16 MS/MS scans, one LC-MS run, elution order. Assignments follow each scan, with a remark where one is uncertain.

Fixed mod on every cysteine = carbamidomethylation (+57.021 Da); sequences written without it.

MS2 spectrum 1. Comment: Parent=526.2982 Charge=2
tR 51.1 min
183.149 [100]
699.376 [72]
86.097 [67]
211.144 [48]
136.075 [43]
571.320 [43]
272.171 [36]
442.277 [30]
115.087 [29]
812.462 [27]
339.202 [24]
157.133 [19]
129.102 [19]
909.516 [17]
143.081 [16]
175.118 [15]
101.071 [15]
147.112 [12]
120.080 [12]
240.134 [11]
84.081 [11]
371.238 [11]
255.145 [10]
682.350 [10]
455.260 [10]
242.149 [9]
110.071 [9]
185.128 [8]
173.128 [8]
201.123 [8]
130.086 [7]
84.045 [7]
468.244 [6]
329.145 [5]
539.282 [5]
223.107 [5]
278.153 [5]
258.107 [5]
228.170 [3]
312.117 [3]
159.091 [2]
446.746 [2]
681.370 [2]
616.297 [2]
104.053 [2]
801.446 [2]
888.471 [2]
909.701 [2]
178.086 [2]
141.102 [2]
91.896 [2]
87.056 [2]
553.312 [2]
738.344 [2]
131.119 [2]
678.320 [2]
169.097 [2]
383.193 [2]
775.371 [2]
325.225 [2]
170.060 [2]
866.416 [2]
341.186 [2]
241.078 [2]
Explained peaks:
175.12  y1
272.17  y2
371.24  y3
442.28  y4
571.32  y5
699.38  y6
812.46  y7
909.52  y8
455.26  y8^2+
143.08  b2
240.13  b3
255.15  y2-NH3
553.31  y5-H2O
682.35  y6-NH3
341.19  y6-H2O^2+
446.75  y8-NH3^2+
115.09  a2
141.10  int. AP-CO
169.10  int. AP
183.15  int. PL-CO
211.14  int. PL
242.15  int. LQ
258.11  int. QE
329.15  int. QEA
339.20  int. PLQ
468.24  int. PLQE
539.28  int. PLQEA
84.05  imm E-H2O
86.10  imm L/I
101.07  imm Q
Likeliest peptide: AAPLQEAVPR
Est. probability: 0.99
Runners-up: none

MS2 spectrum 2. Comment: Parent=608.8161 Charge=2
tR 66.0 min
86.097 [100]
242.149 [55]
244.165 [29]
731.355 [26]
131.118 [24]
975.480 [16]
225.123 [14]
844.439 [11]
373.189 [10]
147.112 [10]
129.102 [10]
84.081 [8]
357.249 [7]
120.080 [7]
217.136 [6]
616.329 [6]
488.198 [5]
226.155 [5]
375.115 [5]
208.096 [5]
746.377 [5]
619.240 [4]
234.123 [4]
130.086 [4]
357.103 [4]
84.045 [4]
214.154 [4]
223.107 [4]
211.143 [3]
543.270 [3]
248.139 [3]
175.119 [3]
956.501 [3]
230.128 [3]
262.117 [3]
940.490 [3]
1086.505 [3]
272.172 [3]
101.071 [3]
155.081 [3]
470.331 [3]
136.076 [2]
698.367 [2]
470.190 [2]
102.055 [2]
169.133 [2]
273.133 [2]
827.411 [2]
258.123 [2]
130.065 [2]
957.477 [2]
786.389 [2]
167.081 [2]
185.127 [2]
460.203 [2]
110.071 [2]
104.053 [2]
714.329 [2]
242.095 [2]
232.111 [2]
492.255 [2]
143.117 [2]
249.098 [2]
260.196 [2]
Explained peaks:
147.11  y1
244.17  y2
357.25  y3
616.33  y6
731.36  y7
844.44  y8
975.48  y9
242.15  b2
373.19  b3
129.10  y1-H2O
130.09  y1-NH3
226.16  y2-H2O
714.33  y7-NH3
827.41  y8-NH3
957.48  y9-H2O
1086.51  y10-NH3
543.27  y10-H2O^2+
225.12  b2-NH3
214.15  a2
211.14  int. LP
375.12  int. N(deam)GSD
84.05  imm Q-NH3
84.08  imm K-NH3
86.10  imm L/I
101.07  imm Q
104.05  imm M
Likeliest peptide: IQMIN(deam)GSDLPK
Est. probability: 0.99
Runners-up: none

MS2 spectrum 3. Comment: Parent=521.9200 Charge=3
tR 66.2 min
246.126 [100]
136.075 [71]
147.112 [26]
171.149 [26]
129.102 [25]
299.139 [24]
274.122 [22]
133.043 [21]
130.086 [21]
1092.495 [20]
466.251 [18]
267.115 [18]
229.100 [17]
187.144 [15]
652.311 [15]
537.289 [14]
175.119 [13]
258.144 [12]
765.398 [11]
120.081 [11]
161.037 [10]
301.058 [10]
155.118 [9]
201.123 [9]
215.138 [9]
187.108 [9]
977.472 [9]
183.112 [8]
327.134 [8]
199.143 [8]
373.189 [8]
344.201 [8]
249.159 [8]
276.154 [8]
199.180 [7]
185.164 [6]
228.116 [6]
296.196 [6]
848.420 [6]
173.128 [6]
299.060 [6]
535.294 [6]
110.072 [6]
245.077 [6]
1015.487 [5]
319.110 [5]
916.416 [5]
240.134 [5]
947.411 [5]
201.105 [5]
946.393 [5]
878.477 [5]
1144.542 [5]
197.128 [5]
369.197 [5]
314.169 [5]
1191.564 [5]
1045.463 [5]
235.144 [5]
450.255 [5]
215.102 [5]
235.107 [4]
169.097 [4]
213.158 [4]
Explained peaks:
147.11  y1
276.15  y2
848.42  y7
977.47  y8
1092.50  y9
1191.56  y10
274.12  b2
373.19  b3
129.10  y1-H2O
130.09  y1-NH3
258.14  y2-H2O
133.04  a1
246.13  a2
314.17  int. VVD
Likeliest peptide: CLVVDEADRMVEK
Est. probability: 0.99
Runners-up: none

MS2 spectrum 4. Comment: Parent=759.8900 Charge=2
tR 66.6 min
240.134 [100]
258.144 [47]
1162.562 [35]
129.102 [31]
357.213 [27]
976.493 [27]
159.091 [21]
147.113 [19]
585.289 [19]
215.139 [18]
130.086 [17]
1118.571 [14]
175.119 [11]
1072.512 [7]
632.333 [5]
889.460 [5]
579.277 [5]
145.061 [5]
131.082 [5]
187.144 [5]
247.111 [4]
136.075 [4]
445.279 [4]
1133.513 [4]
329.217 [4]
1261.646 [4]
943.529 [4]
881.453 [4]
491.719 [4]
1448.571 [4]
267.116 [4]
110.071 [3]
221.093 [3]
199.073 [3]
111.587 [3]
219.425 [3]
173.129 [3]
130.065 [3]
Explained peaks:
147.11  y1
889.46  y7
976.49  y8
1162.56  y9
1261.65  y10
145.06  b1
258.14  b2
357.21  b3
129.10  y1-H2O
130.09  y1-NH3
240.13  b2-H2O
329.22  a3
159.09  imm W
Likeliest peptide: (carb)-TLVWSEKEQVEK
Est. probability: 0.99
Runners-up: none

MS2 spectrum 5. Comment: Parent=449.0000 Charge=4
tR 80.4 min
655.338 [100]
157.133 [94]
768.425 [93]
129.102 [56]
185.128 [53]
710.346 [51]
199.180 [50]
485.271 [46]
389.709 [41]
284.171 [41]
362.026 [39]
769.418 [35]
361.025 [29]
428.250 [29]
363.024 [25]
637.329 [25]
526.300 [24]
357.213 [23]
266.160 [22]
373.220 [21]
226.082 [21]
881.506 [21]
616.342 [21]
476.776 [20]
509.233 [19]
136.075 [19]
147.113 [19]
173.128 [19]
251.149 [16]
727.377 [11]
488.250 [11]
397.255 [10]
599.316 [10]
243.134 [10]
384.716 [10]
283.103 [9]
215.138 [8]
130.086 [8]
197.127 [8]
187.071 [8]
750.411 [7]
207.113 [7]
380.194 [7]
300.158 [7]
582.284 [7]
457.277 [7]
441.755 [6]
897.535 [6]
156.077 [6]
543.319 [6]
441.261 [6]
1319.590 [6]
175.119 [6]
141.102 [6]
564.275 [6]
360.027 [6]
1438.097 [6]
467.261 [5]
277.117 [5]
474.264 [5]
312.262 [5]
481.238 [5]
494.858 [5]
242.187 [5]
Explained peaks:
147.11  y1
284.17  y2
397.26  y3
526.30  y4
655.34  y5
768.43  y6
384.72  y6^2+
881.51  y7
441.26  y7^2+
476.78  y8^2+
242.19  b2
357.21  b3
428.25  b4
485.27  b5
599.32  b6
300.16  b6^2+
727.38  b7
129.10  y1-H2O
130.09  y1-NH3
266.16  y2-H2O
637.33  y5-H2O
750.41  y6-H2O
467.26  b5-H2O
582.28  b6-NH3
710.35  b7-NH3
457.28  a5
157.13  int. LA-CO
185.13  int. LA
187.07  int. DA
215.14  int. IE-CO
243.13  int. IE
251.15  int. LH
380.19  int. ELH
509.23  int. EELH
Likeliest peptide: KLDAGNQLALIEELHK via the M+1 peak
Est. probability: 0.45
Runners-up: KLDAGNQ(deam)LALIEELHK (0.40)
The extra dalton could be deamidation or an isotope peak.

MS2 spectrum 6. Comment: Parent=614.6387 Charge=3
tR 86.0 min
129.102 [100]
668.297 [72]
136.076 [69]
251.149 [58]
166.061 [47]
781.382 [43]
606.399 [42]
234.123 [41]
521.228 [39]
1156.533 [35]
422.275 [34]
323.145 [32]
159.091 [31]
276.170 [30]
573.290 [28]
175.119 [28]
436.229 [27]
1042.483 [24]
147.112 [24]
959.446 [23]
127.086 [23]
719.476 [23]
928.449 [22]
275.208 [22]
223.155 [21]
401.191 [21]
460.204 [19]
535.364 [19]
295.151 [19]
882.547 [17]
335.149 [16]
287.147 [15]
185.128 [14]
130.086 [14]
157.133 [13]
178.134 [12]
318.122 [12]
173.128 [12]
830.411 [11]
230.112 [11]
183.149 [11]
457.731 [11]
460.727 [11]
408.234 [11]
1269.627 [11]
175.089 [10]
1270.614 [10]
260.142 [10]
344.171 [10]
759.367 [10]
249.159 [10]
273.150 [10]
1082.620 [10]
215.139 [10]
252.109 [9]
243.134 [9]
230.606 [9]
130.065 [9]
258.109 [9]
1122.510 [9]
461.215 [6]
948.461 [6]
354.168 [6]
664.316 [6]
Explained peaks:
175.12  y1
335.15  y2
521.23  y3
668.30  y4
781.38  y5
928.45  y6
1042.48  y7
1156.53  y8
1269.63  y9
251.15  b2
436.23  b5
573.29  b6
287.15  b6^2+
457.73  b9^2+
318.12  y2-NH3
223.16  a2
408.23  a5
252.11  int. HGG
323.15  int. HGGA
159.09  imm W
Likeliest peptide: IHGGAHLNNFLFWCR
Est. probability: 0.99
Runners-up: none

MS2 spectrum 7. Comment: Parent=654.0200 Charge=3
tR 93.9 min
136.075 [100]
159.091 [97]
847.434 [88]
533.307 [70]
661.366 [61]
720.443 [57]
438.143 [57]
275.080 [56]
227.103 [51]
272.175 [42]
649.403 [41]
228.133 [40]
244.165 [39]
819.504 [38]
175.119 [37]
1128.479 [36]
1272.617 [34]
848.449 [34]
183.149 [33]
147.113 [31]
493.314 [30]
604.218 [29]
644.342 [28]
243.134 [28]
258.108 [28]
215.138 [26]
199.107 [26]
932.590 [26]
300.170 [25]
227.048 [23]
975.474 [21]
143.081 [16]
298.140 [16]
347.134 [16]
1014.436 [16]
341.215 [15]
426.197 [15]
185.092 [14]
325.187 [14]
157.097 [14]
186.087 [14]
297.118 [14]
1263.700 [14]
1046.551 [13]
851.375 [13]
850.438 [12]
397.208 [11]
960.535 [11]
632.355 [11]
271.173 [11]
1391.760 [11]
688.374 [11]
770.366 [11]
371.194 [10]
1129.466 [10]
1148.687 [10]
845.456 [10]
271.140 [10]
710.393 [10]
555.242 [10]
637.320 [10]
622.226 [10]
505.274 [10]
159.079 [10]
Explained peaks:
147.11  y1
493.31  y4
649.40  y6
720.44  y7
819.50  y8
932.59  y9
1391.76  y13
845.46  y17^2+
143.08  b1
271.14  b2
300.17  a3
Likeliest peptide: (carb)-VQGGALEDSQLVAGVAFKK
Est. probability: 0.99
Runners-up: none

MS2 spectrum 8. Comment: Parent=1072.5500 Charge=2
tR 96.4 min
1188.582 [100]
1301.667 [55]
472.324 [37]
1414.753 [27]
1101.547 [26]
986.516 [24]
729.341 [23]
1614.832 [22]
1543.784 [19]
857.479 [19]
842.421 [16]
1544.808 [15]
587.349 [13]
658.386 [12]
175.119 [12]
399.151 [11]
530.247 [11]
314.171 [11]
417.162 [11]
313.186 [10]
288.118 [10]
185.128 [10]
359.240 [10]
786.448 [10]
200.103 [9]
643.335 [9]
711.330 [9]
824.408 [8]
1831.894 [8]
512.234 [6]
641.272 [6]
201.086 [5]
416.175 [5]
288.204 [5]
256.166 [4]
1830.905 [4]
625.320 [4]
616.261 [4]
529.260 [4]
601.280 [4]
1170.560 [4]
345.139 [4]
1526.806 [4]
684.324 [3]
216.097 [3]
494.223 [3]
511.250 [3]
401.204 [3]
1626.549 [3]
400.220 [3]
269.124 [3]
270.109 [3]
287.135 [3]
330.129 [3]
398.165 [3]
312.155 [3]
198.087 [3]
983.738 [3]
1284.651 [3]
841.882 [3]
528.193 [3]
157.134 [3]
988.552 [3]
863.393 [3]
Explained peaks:
175.12  y1
288.20  y2
359.24  y3
472.32  y4
587.35  y5
658.39  y6
786.45  y7
857.48  y8
986.52  y9
1101.55  y10
1188.58  y11
1301.67  y12
1414.75  y13
1543.78  y14
1614.83  y15
1830.91  y17
185.13  b2
313.19  b3
400.22  b4
529.26  b5
729.34  b7
842.42  b8
1170.56  y11-H2O
1284.65  y12-NH3
511.25  b5-H2O
512.23  b5-NH3
711.33  b7-H2O
824.41  b8-H2O
157.13  a2
198.09  int. QS-H2O
200.10  int. AQ
201.09  int. EA
216.10  int. QS
269.12  int. AQS-H2O
270.11  int. SEA-H2O
287.14  int. AQS
288.12  int. SEA
314.17  int. AEL
330.13  int. EAE
345.14  int. QSE
416.18  int. AQSE
417.16  int. SEAE
1831.89  y17 iso1
Likeliest peptide: IAQSEAELISDEAQADLALR via the M+1 peak
Est. probability: 0.90
Runners-up: none

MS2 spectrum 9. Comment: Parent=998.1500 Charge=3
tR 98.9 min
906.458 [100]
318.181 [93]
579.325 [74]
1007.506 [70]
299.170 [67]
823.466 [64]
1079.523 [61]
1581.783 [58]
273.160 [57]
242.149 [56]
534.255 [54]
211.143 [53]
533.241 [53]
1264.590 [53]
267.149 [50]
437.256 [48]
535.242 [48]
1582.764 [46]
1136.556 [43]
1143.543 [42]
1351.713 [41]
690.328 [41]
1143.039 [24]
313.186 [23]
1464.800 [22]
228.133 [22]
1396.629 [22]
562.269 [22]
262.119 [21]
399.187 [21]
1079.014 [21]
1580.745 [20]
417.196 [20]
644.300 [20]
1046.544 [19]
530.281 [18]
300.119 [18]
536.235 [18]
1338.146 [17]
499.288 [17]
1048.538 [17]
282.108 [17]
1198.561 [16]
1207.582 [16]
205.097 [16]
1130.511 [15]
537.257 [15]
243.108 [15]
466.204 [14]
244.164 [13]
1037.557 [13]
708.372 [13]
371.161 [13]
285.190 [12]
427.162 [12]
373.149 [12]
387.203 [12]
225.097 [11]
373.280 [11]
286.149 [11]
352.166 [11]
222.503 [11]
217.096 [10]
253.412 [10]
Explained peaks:
579.33  y4
708.37  y5
906.46  y7
1007.51  y8
1136.56  y9
1396.63  y11
1079.01  y17^2+
1143.04  y18^2+
318.18  b3
1198.56  b10
286.15  y2-NH3
562.27  b5-NH3
690.33  b6-NH3
352.17  int. GFF
466.20  int. GFFN
534.26  int. EYLQ
1079.52  y17^2+ iso1
1143.54  y18^2+ iso1
Likeliest peptide: IGFFNQQYAEQLRMEETPTEYLQR via the M+1 peak
Est. probability: 0.50
Runners-up: IGFFNQQ(deam)YAEQLRMEETPTEYLQR (0.20); IGFFNQQYAEQ(deam)LRMEETPTEYLQR (0.15)

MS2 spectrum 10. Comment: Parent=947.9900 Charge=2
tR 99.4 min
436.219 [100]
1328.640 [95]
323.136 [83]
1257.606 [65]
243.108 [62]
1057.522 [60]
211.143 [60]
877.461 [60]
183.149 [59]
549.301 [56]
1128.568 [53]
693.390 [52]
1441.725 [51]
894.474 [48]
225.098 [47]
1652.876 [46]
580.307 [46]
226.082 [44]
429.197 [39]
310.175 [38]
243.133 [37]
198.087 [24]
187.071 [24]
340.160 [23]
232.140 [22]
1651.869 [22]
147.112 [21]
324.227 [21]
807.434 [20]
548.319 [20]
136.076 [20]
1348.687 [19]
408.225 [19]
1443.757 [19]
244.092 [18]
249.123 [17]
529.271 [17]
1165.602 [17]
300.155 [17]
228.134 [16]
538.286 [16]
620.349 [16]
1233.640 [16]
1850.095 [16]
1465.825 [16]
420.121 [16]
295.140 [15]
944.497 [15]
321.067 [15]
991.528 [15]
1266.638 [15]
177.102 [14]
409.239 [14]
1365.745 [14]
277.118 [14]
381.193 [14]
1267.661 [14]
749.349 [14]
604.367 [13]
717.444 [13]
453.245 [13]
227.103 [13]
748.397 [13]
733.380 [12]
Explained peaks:
147.11  y1
310.18  y2
409.24  y3
580.31  y5
693.39  y6
807.43  y7
894.47  y8
1057.52  y9
529.27  y9^2+
1128.57  y10
1257.61  y11
1328.64  y12
1441.73  y13
1651.87  y15
243.11  b2
340.16  b3
453.25  b4
225.10  b2-H2O
226.08  b2-NH3
323.14  b3-NH3
436.22  b4-NH3
548.32  b5-H2O
549.30  b5-NH3
748.40  b7-H2O
183.15  int. PL-CO
211.14  int. PL
228.13  int. NL
324.23  int. PLL
136.08  imm Y
1652.88  y15 iso1
Likeliest peptide: QNPLLAEAYSNLGNVYK via the M+1 peak
Est. probability: 0.90
Runners-up: none

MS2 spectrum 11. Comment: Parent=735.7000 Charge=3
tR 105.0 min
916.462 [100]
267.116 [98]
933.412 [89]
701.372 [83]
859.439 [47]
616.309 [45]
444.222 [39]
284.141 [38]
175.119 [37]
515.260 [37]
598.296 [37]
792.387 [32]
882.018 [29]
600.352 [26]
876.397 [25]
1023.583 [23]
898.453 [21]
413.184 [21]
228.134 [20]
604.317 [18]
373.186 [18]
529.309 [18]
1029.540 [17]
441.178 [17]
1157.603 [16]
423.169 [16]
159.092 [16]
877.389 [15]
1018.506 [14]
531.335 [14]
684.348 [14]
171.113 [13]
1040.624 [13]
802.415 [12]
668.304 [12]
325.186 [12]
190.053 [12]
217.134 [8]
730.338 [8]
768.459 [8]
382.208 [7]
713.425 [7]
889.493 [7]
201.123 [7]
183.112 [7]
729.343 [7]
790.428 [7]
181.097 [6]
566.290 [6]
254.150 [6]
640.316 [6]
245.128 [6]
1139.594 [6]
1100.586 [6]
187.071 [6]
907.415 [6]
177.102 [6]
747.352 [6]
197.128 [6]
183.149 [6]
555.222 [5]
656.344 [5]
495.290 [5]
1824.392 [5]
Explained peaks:
175.12  y1
604.32  y5
701.37  y6
802.42  y7
859.44  y8
916.46  y9
1029.54  y10
1100.59  y11
1157.60  y12
684.35  y6-NH3
898.45  y9-H2O
1139.59  y12-H2O
228.13  int. GIG
Likeliest peptide: (ac)-FGQAATMEGIGAIGGTPPAFNR
Est. probability: 0.90
Runners-up: none

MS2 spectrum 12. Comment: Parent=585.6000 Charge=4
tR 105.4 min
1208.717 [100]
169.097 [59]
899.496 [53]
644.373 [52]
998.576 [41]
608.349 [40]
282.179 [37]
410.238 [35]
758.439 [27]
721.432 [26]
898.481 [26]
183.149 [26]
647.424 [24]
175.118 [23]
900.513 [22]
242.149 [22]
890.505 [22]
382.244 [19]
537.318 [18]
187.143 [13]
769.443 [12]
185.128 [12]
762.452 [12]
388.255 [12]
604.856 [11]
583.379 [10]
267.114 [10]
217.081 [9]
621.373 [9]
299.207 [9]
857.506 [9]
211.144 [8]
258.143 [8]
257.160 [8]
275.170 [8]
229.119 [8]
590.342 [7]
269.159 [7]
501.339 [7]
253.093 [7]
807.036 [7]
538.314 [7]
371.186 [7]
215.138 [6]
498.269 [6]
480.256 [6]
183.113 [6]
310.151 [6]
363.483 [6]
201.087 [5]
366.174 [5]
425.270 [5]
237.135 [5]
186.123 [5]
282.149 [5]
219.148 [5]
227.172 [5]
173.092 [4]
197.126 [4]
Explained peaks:
175.12  y1
647.42  y5
762.45  y6
899.50  y7
998.58  y8
1208.72  y10
604.86  y10^2+
299.21  b3
537.32  b5
269.16  b5^2+
608.35  b6
721.43  b7
857.51  y15-NH3^2+
183.11  b2-NH3
282.18  b3-NH3
382.24  b4-H2O
590.34  b6-H2O
169.10  int. PA
183.15  int. IP-CO
185.13  int. AI
211.14  int. IP
229.12  int. DL
237.14  int. VH
242.15  int. LQ
253.09  int. HD
310.15  int. THA
366.17  int. HDL
410.24  int. PALQ
Likeliest peptide: KAVTHAIPALQPIVHDLFVLR via the M+1 peak
Est. probability: 0.90
Runners-up: none

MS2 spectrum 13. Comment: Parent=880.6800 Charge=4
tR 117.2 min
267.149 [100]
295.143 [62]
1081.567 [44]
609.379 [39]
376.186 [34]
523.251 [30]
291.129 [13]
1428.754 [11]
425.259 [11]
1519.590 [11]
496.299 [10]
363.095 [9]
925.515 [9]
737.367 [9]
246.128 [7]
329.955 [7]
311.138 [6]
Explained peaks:
425.26  y3
496.30  y4
609.38  y5
1081.57  y10
1428.75  y13
295.14  b2
523.25  b4
267.15  a2
363.10  int. SDC
376.19  int. FLD
Likeliest peptide: FFLDIASDCPTSDAVNHSLSFISDGNVLALHR via the M+1 peak
Est. probability: 0.55
Runners-up: FFLDIASDCPTSDAVN(deam)HSLSFISDGNVLALHR (0.05)
The extra dalton could be deamidation or an isotope peak.

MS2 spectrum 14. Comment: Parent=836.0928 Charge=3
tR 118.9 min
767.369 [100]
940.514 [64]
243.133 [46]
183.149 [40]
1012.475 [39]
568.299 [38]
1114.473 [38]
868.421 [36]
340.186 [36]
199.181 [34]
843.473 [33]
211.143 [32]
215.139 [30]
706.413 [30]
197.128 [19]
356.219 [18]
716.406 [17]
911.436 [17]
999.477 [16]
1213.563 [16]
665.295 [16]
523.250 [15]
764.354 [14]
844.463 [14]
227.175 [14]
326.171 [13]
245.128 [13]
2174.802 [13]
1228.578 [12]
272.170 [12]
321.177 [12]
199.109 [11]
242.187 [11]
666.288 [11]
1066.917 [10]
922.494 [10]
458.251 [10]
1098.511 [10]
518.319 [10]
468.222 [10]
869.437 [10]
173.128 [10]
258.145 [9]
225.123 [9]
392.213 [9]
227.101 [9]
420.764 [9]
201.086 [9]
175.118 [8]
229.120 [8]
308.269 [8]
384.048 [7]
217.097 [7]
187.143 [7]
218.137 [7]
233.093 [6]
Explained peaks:
321.18  y3
392.21  y4
523.25  y5
767.37  y7
868.42  y8
242.19  b2
706.41  b6
940.51  b8
922.49  b8-H2O
340.19  int. PLE
356.22  int. LEL
568.30  int. PLELD
Likeliest peptide: KITTYVSFPLELDMTPFMASSK
Est. probability: 0.90
Runners-up: none

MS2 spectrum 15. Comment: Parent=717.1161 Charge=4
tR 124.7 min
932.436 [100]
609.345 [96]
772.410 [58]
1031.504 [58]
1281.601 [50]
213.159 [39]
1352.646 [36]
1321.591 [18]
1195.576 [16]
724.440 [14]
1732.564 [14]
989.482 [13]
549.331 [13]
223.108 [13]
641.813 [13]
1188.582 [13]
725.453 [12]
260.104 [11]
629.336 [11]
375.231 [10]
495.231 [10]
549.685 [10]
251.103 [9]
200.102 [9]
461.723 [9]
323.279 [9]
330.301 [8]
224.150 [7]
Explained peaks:
375.23  y3
609.35  y5
772.41  y6
932.44  y7
1031.50  y8
1281.60  y10
1352.65  y11
213.16  b2
989.48  y17-H2O^2+
200.10  int. QA
223.11  int. SY-CO
251.10  int. SY
260.10  int. MQ
Likeliest peptide: IVGTDIRDSLMQALASYVCYPHSLR
Est. probability: 0.90
Runners-up: none

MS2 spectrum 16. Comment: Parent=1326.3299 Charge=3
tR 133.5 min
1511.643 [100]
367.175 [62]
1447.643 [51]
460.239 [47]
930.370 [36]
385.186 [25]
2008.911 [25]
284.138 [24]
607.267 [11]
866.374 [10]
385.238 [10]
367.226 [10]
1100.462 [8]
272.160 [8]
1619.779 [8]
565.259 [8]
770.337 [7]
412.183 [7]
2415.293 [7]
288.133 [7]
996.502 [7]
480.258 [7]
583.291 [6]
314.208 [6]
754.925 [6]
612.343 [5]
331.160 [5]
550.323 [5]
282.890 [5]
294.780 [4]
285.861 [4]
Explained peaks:
460.24  y4
607.27  y5
770.34  y6
930.37  y7
1100.46  y9
1511.64  y13
2008.91  y17
272.16  b3
385.24  b4
866.37  y7-CH4SO
1447.64  y13-CH4SO
284.14  int. PW
288.13  int. WT
314.21  int. SLI
331.16  int. TTQ
367.18  int. PWT-H2O
385.19  int. PWT
412.18  int. PANE
Likeliest peptide: LASLIDGSSPVSILVWTTQPWTIPANEAVCYM(ox)PESK
Est. probability: 0.90
Runners-up: none

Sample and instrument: Sample from Homo sapiens. Experimental condition: material: cultured cells; fraction: HILIC fraction 10. Enzymatic digestion was performed using trypsin. Fragment ions were generated by HCD.